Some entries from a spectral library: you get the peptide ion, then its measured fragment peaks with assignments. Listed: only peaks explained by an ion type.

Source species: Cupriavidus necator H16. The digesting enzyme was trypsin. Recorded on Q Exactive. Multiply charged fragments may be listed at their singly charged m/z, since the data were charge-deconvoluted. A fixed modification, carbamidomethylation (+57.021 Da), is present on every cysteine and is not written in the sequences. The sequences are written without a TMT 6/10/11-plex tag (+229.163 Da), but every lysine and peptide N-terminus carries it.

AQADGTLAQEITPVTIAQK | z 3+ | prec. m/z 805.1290
<peaks>
{101.072, 18} = imm Q
{169.135, 29} = int. PV-CO
{187.145, 10} = int. TL-CO
{197.130, 24} = int. PV
{200.104, 19} = int. QA
{215.140, 18} = int. TL
{230.172, 100} = cleaved tag
{258.110, 23} = int. QE
{280.167, 21} = int. TPV-H2O
{298.178, 26} = int. TPV
{301.209, 12} = b1
{329.147, 11} = int. AQE
{376.278, 79} = y1
{429.268, 9} = b2
{504.337, 44} = y2
{575.373, 69} = y3
{615.332, 31} = b4
{672.353, 13} = b5
{688.458, 23} = y4
{755.391, 52} = b6-H2O
{773.401, 83} = b6
{789.505, 35} = y5
{868.476, 43} = b7-H2O
{886.485, 70} = b7
{957.522, 71} = b8
{985.627, 76} = y7
{1085.577, 17} = b9
{1086.678, 20} = y8
{1214.624, 49} = b10
</peaks>
Probability correct: 99%

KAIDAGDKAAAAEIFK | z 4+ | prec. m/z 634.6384
<peaks>
{120.082, 40} = imm F
{230.171, 68} = cleaved tag
{376.277, 42} = y1
{523.346, 17} = y2
{587.430, 9} = b1
{636.430, 9} = y3
{658.467, 10} = b2
{886.579, 32} = b4
{1129.669, 11} = b7
{1557.965, 9} = b9
{1628.999, 20} = b10
{1700.036, 17} = b11
{1771.077, 13} = b12
{1900.110, 10} = b13
{2535.544, 100} = parent
</peaks>
Probability correct: 99%

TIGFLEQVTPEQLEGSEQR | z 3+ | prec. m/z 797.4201
<peaks>
{101.072, 23} = imm Q
{102.056, 32} = imm E
{120.082, 74} = imm F
{175.120, 25} = y1
{230.172, 100} = cleaved tag
{303.180, 16} = y2
{355.164, 18} = int. PEQ
{501.326, 21} = b3
{576.276, 22} = y5
{648.396, 71} = b4
{705.319, 19} = y6
{761.479, 62} = b5
{818.404, 16} = y7
{890.523, 38} = b6
{946.462, 16} = y8
{1018.583, 37} = b7
{1172.558, 73} = y10
{1273.611, 16} = y11
</peaks>
Probability correct: 99%

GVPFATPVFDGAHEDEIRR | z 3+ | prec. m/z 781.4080
<peaks>
{110.072, 37} = imm H
{112.088, 12} = imm R-NH3
{120.082, 23} = imm F
{169.135, 16} = int. VP-CO
{175.120, 65} = y1
{197.130, 9} = int. VP
{217.135, 9} = int. PF-CO
{230.172, 56} = cleaved tag
{245.130, 8} = int. PF
{287.194, 32} = b1
{316.167, 10} = int. PFA
{358.267, 36} = a2
{386.262, 59} = b2
{573.350, 14} = y4
{630.384, 26} = b4
{701.420, 26} = b5
{784.459, 17} = b6-H2O
{802.469, 34} = b6
{954.481, 13} = y7
{1065.514, 9} = y9-NH3
{1082.540, 76} = y9
{1180.539, 8} = y10-NH3
{1260.690, 9} = b10
{1540.753, 14} = y13
{1956.958, 26} = y17
{2342.211, 100} = parent
</peaks>
Probability correct: 99%